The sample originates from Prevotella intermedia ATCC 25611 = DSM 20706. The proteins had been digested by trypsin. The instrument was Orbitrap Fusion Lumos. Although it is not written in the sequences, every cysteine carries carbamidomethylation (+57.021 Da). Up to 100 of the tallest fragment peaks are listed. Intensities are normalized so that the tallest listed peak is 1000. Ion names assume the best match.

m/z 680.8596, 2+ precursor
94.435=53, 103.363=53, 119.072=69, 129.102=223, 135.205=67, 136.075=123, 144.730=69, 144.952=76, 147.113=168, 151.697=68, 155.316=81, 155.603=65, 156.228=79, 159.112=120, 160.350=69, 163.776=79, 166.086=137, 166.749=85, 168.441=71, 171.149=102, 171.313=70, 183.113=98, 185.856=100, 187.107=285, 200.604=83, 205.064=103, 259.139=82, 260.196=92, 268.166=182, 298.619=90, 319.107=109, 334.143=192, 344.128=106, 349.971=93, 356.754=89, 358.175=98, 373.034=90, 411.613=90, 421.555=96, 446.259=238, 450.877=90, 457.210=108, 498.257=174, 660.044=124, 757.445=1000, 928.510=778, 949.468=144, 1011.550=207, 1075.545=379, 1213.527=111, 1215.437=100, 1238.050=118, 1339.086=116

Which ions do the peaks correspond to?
[(147.11, "y1 +K"), (260.20, "y2 +I"), (446.26, "y4 +GE"), (757.45, "y7 +PTL"), (928.51, "y9 +GN"), (1075.55, "y10 +M[+15.9949]"), (187.11, "b2 +VS"), (129.10, "y1-H2O"), (1011.55, "y10-CH4SO"), (268.17, "b3-H2O"), (159.11, "a2"), (205.06, "int. M[+15.9949]G"), (319.11, "int. M[+15.9949]GN"), (334.14, "int. SVM[+15.9949]"), (498.26, "int. PTLGE")]

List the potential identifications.
VSVM[+15.9949]GNPTLGEIK
Conf.: 99%

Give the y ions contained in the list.
y1, y2, y4, y7, y9 and y10.

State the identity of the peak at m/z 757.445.
It is y7 at m/z 757.445: the last 7 residues (PTLGEIK), charge 1+.